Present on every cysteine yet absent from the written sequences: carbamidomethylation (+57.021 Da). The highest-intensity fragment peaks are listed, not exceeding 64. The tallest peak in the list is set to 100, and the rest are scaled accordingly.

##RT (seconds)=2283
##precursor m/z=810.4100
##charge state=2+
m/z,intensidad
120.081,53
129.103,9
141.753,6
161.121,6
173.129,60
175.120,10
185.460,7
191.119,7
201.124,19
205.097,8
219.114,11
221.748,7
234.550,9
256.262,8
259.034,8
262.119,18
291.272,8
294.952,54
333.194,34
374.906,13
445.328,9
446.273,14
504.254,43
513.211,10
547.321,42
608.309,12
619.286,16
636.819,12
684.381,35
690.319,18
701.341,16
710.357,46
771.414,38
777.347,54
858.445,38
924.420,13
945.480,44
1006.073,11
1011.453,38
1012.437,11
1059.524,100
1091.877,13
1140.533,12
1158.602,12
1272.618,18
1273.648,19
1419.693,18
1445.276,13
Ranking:
1. TVFGGVNSSSHTGTLR, 99%
Modified residues: none
Molecular formula: C68H110N22O24
Explained intensity: 55%
Measured neutral mass: 1618.805 Da
Residues whose order the peaks leave open: T1-V2, G13-L15
Matched peaks: 1059.524 -> y10 | 173.129 -> a2 | 120.081 -> immonium F | 710.357 -> y14^2 | 945.480 -> y9 | 547.321 -> y5 | 771.414 -> y7 | 858.445 -> y8 | 684.381 -> y6 | 201.124 -> b2 | 1419.693 -> y14 | 262.119 -> int(FGG) | 701.341 -> y14-H2O^2 | 446.273 -> y4 | 1158.602 -> y11 | 608.309 -> y12^2 | 636.819 -> y13^2 | 175.120 -> y1 | 205.097 -> int(FG)

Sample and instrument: Sample source (organism): Homo sapiens. Tandem mass spectra were obtained by HCD.